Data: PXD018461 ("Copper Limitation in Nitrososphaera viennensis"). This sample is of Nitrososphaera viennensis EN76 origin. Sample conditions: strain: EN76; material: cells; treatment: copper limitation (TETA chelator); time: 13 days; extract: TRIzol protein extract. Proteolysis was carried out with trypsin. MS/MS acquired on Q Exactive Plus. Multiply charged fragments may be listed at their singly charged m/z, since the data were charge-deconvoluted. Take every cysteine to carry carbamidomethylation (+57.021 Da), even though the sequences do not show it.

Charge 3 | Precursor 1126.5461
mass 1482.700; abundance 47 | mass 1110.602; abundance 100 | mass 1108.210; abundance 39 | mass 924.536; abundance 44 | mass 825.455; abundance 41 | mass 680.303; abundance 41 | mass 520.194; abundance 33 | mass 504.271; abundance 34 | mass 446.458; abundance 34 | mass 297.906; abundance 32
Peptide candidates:
#1 EYPALNDAGLPFGMAADSYGNIWVALHTIDR: 60%
Observed mass: 3376.616 Da
Fragment matches:
504.271 → y4
825.455 → y7
924.536 → y8
1110.602 → y9